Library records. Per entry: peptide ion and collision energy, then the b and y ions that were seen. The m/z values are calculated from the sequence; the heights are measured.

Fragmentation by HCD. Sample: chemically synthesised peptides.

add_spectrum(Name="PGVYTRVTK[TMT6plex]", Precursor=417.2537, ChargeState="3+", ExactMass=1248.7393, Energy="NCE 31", peakList=[(155.0815,13,"b2"),(254.1499,2,"b3"),(366.7501,1,"y4 2+"),(376.2757,5,"y1"),(477.3234,6,"y2"),(498.8056,23,"y6 2+"),(548.3398,18,"y7 2+"),(576.3918,5,"y3"),(576.8505,100,"y8 2+")])

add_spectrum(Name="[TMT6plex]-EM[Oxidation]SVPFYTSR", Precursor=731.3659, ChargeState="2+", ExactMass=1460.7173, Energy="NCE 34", peakList=[(175.1190,81,"y1"),(262.1510,22,"y2"),(359.2128,100,"b1"),(363.1987,26,"y3"),(506.2482,9,"b2"),(526.2620,10,"y4"),(593.2802,28,"b3"),(673.3304,7,"y5"),(692.3486,91,"b4"),(770.3832,98,"y6"),(869.4516,39,"y7"),(936.4698,19,"b6"),(956.4836,34,"y8"),(1099.5332,4,"b7"),(1103.5190,6,"y9")])

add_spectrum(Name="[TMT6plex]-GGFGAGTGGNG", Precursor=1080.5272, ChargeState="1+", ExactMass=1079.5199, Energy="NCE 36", peakList=[(190.0822,3,"y2"),(287.1917,28,"b1"),(344.2131,48,"b2"),(405.1729,3,"y5"),(462.1943,3,"y6"),(491.2816,58,"b3"),(548.3030,100,"b4"),(619.3401,59,"b5"),(676.3616,51,"b6"),(777.4092,23,"b7"),(834.4307,17,"b8"),(891.4522,12,"b9"),(1005.4951,12,"b10")])

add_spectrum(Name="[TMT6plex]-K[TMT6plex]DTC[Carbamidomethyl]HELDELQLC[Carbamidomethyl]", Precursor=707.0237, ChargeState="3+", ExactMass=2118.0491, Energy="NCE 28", peakList=[(179.0485,100,"y1"),(292.1326,89,"y2"),(351.7312,4,"b2 2+"),(420.1911,7,"y3"),(533.2752,1,"y4"),(550.7998,10,"b5 2+"),(615.3211,23,"b6 2+"),(671.8631,19,"b7 2+"),(702.4550,5,"b2"),(729.3766,52,"b8 2+"),(793.8979,89,"b9 2+"),(850.4399,85,"b10 2+"),(914.4692,97,"b11 2+"),(971.0112,13,"b12 2+")])

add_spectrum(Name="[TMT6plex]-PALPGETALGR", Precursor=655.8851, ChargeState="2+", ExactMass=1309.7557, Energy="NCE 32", peakList=[(175.1190,25,"y1"),(232.1404,5,"y2"),(327.2230,3,"b1"),(345.2245,4,"y3"),(398.2601,63,"b2"),(400.7167,1,"y8 2+"),(416.2616,4,"y4"),(511.3441,100,"b3"),(517.3093,28,"y5"),(665.4184,2,"b5"),(703.3734,4,"y7"),(794.4610,12,"b6"),(800.4261,61,"y8"),(895.5087,4,"b7"),(913.5101,9,"y9"),(966.5458,9,"b8"),(984.5472,6,"y10"),(1079.6299,4,"b9"),(1136.6512,6,"b10")])